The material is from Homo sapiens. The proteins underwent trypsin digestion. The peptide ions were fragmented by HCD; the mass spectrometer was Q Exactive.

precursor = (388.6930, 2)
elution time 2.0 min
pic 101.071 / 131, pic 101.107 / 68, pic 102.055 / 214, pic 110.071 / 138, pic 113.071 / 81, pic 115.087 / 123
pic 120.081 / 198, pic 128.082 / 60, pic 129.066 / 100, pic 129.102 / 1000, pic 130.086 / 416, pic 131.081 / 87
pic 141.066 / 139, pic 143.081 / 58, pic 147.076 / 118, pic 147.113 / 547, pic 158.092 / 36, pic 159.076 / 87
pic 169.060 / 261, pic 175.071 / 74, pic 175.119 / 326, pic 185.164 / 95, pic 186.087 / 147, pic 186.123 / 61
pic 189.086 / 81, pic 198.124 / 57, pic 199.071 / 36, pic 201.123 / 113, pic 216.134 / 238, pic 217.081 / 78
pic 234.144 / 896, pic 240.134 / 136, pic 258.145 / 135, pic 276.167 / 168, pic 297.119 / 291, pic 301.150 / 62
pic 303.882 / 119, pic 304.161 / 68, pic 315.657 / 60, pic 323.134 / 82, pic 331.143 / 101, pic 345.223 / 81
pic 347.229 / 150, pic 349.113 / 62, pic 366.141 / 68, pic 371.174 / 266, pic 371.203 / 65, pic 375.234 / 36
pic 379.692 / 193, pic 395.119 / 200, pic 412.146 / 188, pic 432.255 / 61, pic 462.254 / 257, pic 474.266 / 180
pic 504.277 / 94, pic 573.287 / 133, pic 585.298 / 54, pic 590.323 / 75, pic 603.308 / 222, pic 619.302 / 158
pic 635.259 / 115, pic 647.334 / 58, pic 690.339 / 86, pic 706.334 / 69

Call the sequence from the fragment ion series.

In neutral form, the 2+ precursor at m/z 388.6930 has a mass of 775.371 Da.

y ladder, starting at 19.018 for water plus a proton, read from the C-terminus:
y1 147.113: +128.095 = K
y2 234.144: +87.031 = S
y3 347.229: +113.085 = L/I
y4 462.254: +115.025 = D
y6 647.334: +185.080 = maybe A + N, or G + Q; order not shown
Gap between the last y ion and the whole peptide (MH+): 129.04 = E

The steps fix E<185.080>DLSK, where a mass stands for residues that they leave open. L is written for L/I.

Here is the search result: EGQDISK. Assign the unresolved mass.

GQ accounts for the 185.080 gap (calc. 185.080).
The whole peptide comes to 775.371 Da, against 775.371 measured.

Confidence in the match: confident, 99%
Fragment assignments: Q immonium (101.071) | K immonium (101.107) | a_1 (102.055) | y_1-H2O (129.102) | y_1-NH3 (130.086) | y_1 (147.113) | int. GQ-CO (158.092) | a_2 (159.076) | b_2-H2O (169.060) | int. GQ (186.087) | int. IS (201.123) | y_2-H2O (216.134) | y_2 (234.144) | b_3-H2O (297.119) | y_6-NH3++ (315.657) | y_3 (347.229) | b_4-H2O (412.146) | y_4 (462.254) | y_5-NH3 (573.287) | y_6 (647.334)
Another precursor seems to contribute: ASDEVTR, charge 2, m/z 389.19; its peaks: y_1 (175.119) | y_2 (276.167) | y_3 (375.234) | y_4 (504.277) | y_5 (619.302) | y_6 (706.334)